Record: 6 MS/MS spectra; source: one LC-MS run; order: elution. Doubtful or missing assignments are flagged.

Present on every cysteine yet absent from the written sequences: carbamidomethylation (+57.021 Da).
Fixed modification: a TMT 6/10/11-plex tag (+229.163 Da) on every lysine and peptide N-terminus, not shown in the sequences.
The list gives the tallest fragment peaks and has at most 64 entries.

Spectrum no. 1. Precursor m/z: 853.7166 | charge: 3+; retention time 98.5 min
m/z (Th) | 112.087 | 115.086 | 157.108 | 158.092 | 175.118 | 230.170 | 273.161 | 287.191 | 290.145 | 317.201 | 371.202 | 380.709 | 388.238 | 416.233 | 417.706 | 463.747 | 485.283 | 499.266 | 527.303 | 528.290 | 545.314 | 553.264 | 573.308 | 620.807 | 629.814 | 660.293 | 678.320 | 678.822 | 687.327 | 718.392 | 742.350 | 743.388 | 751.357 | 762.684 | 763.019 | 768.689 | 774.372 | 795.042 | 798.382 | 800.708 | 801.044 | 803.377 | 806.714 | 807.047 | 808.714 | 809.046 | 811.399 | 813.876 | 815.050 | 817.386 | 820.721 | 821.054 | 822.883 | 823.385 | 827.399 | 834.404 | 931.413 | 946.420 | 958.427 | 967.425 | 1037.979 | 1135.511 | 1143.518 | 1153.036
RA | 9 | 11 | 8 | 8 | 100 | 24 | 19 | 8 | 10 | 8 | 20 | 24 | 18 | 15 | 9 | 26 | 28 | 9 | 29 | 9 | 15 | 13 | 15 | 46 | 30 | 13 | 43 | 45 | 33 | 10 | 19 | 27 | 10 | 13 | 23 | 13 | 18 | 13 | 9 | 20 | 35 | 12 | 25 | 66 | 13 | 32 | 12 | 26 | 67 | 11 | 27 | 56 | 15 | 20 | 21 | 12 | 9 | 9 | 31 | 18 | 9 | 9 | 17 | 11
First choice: GESTRPS[Phospho]AAGDDVGDSSDVRDR isolated at M+1 - fairly high, 95%
Chemical formula: C94[13C]4H162N32[15N]O45P
Calculated mass: 2557.1245 Da
Observed mass: 2558.128 Da (M+1 peak)
Assigned peaks:
175.118: y1+ +R
290.145: y2+ +D
545.314: y4+ +VR
273.161: y4++
834.404: y7+ +SSD
417.706: y7++
553.264: y10++ +VGD
287.191: b1+ +G
416.233: b2+ +E
380.709: b5++ +STR
157.108: y1-H2O+
158.092: y1-NH3+
527.303: y4-H2O+
528.290: y4-NH3+
931.413: y8-H2O+
743.388: b5-NH3+
463.747: b7-H3PO4++
499.266: b8-H3PO4++
620.807: b11-H3PO4++
678.320: b12-H3PO4++
813.876: b15-H3PO4++
958.427: b18-H3PO4++
1143.518: b21-H3PO4++
388.238: a2+
820.721: prec-H3PO4+++
371.202: int DVR
112.087: Imm-R-NH3
230.170: intact tag
678.822: b12-H3PO4++ isotope
821.054: prec-H3PO4+++ isotope

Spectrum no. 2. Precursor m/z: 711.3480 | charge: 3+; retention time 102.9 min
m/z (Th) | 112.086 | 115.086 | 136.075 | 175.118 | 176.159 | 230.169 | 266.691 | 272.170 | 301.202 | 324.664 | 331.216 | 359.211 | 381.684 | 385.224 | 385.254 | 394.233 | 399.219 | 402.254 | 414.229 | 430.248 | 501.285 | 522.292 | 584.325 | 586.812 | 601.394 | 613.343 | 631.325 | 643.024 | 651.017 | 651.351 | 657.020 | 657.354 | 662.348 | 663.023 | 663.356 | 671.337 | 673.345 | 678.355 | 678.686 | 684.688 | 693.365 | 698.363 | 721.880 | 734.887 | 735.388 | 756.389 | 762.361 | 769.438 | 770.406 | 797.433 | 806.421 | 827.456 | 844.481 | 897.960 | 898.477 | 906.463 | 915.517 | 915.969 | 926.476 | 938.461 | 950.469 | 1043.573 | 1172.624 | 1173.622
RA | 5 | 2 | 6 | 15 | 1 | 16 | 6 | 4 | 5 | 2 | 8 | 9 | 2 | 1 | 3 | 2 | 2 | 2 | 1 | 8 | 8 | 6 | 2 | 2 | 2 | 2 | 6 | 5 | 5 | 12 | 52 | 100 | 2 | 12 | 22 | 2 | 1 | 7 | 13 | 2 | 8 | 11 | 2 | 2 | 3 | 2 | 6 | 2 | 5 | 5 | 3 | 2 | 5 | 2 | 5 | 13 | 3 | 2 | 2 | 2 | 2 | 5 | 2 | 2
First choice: EAAM[Oxidation]GGVEGAAGGES[Phospho]KR isolated at M+1 - high, 99%
Chemical formula: C78[13C]8H146N23[15N]2O33PS
Calculated mass: 2130.0182 Da
Observed mass: 2131.022 Da (M+1 peak)
Assigned peaks:
175.118: y1+ +R
266.691: y2++ +K
359.211: b1+ +E
430.248: b2+ +A
501.285: b3+ +A
762.361: b6+ +M[Oxidation]GG
601.394: y3-H3PO4+
301.202: y3-H3PO4++
394.233: y5-H3PO4++
844.481: y6-H3PO4+
915.517: y7-H3PO4+
1043.573: y9-H3PO4+
522.292: y9-H3PO4++
1172.624: y10-H3PO4+
586.812: y10-H3PO4++
693.365: y13-H3PO4++
584.325: b4-CH4SO+
698.363: b6-CH4SO+
797.433: b7-CH4SO+
926.476: b8-CH4SO+
331.216: a1+
402.254: a2+
678.355: prec-H3PO4+++
112.086: Imm-R-NH3
230.169: intact tag
678.686: prec-H3PO4+++ isotope
1173.622: y10-H3PO4+ isotope

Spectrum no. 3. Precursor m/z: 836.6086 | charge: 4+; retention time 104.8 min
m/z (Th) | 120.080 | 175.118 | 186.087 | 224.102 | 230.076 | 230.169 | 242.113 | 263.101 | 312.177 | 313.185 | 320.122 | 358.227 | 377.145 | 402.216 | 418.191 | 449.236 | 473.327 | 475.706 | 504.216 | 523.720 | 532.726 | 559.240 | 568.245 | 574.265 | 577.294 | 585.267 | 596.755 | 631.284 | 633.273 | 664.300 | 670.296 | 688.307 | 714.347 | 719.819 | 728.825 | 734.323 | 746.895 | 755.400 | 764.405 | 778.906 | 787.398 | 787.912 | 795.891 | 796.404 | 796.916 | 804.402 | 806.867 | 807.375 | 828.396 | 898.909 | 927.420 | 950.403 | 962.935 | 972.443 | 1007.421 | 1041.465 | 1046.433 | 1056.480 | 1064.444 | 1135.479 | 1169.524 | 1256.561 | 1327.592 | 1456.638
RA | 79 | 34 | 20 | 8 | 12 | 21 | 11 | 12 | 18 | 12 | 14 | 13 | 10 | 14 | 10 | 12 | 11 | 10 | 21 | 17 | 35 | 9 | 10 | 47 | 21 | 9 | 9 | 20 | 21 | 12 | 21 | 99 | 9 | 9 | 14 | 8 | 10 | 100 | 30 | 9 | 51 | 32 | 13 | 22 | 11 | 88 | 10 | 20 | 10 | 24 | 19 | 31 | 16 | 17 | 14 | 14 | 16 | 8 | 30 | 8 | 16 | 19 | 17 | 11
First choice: GDGDGGFDGGAGGAAGPSGVEASGAS[Phospho]GSGGHGAHHR isolated at M+1 - fairly high, 90% / GDGDGGFDGGAGGAAGPSGVEASGASGS[Phospho]GGHGAHHR isolated at M+1 - very low, 5%
Chemical formula: C128[13C]4H198N46[15N]O54P
Calculated mass: 3341.4034 Da
Observed mass: 3342.405 Da (M+1 peak)
Assigned peaks (best match):
175.118: y1+ +R
312.177: y2+ +H
449.236: y3+ +H
577.294: y5+ +GA
714.347: y6+ +H
828.396: y8+ +GG
972.443: y10+ +GS
402.216: b2+ +GD
574.265: b4+ +GD
631.284: b5+ +G
688.307: b6+ +G
950.403: b8+ +FD
1007.421: b9+ +G
1064.444: b10+ +G
1135.479: b11+ +A
1041.465: y11-H3PO4+
1169.524: y13-H3PO4+
585.267: y13-H3PO4++
1256.561: y14-H3PO4+
1327.592: y15-H3PO4+
664.300: y15-H3PO4++
1456.638: y16-H3PO4+
728.825: y16-H3PO4++
806.867: y18-H3PO4++
898.909: y20-H3PO4++
927.420: y21-H3PO4++
962.935: y22-H3PO4++
670.296: b6-H2O+
1046.433: b10-H2O+
186.087: int GGA
224.102: int GPS-H2O
230.076: int GDG
242.113: int GPS
263.101: int FD
320.122: int GFD
377.145: int DGGF
120.080: Imm-F
230.169: intact tag
807.375: y18-H3PO4++ isotope

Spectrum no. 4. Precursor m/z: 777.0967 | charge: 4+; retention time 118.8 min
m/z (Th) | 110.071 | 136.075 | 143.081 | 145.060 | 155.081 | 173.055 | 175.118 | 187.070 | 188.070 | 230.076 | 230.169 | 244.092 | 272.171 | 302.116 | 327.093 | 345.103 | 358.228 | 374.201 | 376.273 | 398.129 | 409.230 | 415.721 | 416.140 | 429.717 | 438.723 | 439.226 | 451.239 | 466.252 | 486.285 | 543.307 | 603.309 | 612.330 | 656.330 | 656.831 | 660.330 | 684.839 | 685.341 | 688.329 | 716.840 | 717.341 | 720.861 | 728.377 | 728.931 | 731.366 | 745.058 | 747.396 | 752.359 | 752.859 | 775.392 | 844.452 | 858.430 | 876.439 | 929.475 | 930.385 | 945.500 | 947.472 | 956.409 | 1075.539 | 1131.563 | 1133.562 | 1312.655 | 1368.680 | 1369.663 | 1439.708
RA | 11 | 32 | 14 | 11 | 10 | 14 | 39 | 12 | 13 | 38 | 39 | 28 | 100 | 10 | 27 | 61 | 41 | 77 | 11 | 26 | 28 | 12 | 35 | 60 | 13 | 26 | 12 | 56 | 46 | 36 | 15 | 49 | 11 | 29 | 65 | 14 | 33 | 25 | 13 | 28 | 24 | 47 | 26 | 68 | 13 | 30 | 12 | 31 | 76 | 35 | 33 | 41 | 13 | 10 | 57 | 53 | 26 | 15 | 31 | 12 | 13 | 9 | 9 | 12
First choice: QQGS[Phospho]YTAN[Deamidated]GGDAAAAGPM[Oxidation]GETLAGHGHPR - fairly high, 90%
Chemical formula: C122[13C]4H195N39[15N]O48PS
Calculated mass: 3104.3610 Da
Observed mass: 3104.358 Da
Assigned peaks:
175.118: y1+ +R
272.171: y2+ +P
409.230: y3+ +H
466.252: y4+ +G
603.309: y5+ +H
660.330: y6+ +G
731.366: y7+ +A
844.452: y8+ +L
945.500: y9+ +T
1131.563: y11+ +GE
688.329: y13++ +PM[Oxidation]
716.840: y14++ +G
752.359: y15++ +A
358.228: b1+ +Q
486.285: b2+ +Q
543.307: b3+ +G
656.330: y13-CH4SO++
1368.680: y14-CH4SO+
684.839: y14-CH4SO++
1439.708: y15-CH4SO+
612.330: b4-H3PO4+
775.392: b5-H3PO4+
876.439: b6-H3PO4+
956.409: b6-H2O+
947.472: b7-H3PO4+
143.081: int AA
145.060: int N[Deamidated]G-CO
155.081: int GP
173.055: int N[Deamidated]G
187.070: int AN[Deamidated]
230.076: int N[Deamidated]GG
244.092: int AN[Deamidated]G
302.116: int GPM[Oxidation]
345.103: int N[Deamidated]GGD
110.071: Imm-H
136.075: Imm-Y
230.169: intact tag

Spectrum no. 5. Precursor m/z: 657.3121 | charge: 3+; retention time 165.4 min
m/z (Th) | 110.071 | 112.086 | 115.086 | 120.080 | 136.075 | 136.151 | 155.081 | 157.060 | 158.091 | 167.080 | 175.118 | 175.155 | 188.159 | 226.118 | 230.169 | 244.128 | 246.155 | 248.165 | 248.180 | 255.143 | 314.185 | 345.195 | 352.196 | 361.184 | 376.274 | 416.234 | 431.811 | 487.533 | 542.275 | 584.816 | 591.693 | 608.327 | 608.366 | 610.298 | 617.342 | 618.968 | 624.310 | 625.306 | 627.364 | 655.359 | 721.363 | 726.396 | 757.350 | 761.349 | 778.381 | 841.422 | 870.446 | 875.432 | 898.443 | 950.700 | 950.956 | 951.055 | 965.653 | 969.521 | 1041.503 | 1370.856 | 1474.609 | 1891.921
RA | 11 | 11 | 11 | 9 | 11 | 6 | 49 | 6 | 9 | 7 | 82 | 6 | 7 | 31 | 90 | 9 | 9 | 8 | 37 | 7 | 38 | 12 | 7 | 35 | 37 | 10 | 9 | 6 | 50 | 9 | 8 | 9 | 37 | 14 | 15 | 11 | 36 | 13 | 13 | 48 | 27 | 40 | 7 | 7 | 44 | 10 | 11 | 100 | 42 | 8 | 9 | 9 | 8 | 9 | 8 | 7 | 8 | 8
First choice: DAGS[Phospho]LAN[Deamidated]GVPGPGAYSAR - fairly high, 90%
Chemical formula: C78[13C]4H130N22[15N]O31P
Calculated mass: 1968.9145 Da
Observed mass: 1968.914 Da
Assigned peaks:
175.118: y1+ +R
246.155: y2+ +A
624.310: y6+
721.363: y7+ +P
361.184: y7++
778.381: y8+ +G
875.432: y9+ +P
345.195: b1+ +D
416.234: b2+ +A
158.091: y1-NH3+
761.349: y8-NH3+
542.275: b4-H3PO4+
655.359: b5-H3PO4+
726.396: b6-H3PO4+
841.422: b7-H3PO4+
898.443: b8-H3PO4+
155.081: int PG
226.118: int PGA
112.086: Imm-R-NH3
136.075: Imm-Y
230.169: intact tag

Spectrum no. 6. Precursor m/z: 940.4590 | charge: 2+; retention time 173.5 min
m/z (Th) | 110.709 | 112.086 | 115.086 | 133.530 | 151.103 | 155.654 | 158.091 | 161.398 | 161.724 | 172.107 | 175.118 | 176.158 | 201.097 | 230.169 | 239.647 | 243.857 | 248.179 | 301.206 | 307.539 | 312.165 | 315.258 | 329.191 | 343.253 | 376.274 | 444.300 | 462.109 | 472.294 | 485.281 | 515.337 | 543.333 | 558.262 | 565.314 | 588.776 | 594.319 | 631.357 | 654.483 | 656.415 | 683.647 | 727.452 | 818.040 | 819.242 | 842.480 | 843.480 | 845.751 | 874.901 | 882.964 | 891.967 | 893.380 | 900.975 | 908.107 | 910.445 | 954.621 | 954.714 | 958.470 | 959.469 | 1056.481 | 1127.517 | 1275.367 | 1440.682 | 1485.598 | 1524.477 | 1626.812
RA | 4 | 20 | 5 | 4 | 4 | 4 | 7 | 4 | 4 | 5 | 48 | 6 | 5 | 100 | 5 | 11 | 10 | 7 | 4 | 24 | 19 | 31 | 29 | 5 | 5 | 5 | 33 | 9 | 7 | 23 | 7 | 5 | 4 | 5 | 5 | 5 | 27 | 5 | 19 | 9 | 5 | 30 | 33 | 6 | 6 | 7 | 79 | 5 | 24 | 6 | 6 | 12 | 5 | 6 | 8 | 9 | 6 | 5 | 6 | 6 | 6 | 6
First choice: LEALAN[Deamidated]GGS[Phospho]GSQGVPGR - medium, 70%
Observed mass: 1878.903 Da
Assigned peaks:
175.118: y1+ +R
329.191: y3+ +PG
485.281: y5+ +GV
343.253: b1+ +L
472.294: b2+ +E
543.333: b3+ +A
656.415: b4+ +L
727.452: b5+ +A
842.480: b6+ +N[Deamidated]
158.091: y1-NH3+
312.165: y3-NH3+
315.258: a1+
444.300: a2+
515.337: a3+
112.086: Imm-R-NH3
230.169: intact tag
843.480: b6+ isotope

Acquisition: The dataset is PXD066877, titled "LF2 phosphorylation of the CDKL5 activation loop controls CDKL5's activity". Species: Chlamydomonas reinhardtii. Experimental condition: method: TMT 6-plex, Q Exactive Plus. Digest: trypsin. Fragmentation used: HCD.